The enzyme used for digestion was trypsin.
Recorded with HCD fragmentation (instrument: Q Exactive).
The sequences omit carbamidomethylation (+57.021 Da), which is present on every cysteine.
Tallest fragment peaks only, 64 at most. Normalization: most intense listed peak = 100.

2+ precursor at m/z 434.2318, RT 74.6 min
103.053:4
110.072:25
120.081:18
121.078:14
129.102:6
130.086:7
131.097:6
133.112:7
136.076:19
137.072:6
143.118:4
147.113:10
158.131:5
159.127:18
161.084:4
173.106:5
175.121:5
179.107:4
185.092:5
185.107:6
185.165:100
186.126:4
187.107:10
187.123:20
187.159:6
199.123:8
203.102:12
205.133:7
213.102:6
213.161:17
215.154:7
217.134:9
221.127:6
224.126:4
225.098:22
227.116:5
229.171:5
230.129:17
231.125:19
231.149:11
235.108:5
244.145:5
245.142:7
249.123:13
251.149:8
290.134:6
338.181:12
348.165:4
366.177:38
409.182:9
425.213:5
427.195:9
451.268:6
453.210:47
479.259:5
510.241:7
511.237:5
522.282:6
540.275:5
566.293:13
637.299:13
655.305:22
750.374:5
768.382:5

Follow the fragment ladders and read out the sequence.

From precursor m/z 434.2318 and charge 2+, the neutral mass comes to 866.449 Da.

y series read C-terminus first; origin at water plus a proton (19.018):
y2 203.102: +184.084 = tentatively P + S, order unknown
y3 290.134: +87.032 = S
y4 427.195: +137.061 = H
y5 540.275: +113.080 = L/I
y6 655.305: +115.030 = D
y7 768.382: +113.077 = L/I
Between the last y ion and the whole peptide (MH+): 99.07 = V

These steps get as far as VLDLHS[gap 184.084], leaving the gaps open. L is written for L/I.

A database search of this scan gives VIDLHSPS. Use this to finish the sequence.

184.084: PS, 184.085 by calculation
Whole peptide: calculated 866.450 Da, measured 866.449.

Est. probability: 99%
Explained peaks: 185.165 [a2], 453.210 [internal DLHS], 366.177 [internal DLH], 110.072 [imm. H], 655.305 [y6], 213.161 [b2], 637.299 [y6-H2O], 203.102 [y2], 338.181 [internal LHS], 409.182 [y4-H2O], 427.195 [y4], 290.134 [y3], 768.382 [y7], 185.092 [y2-H2O], 540.275 [y5], 750.374 [y7-H2O], 479.259 [internal IDLH]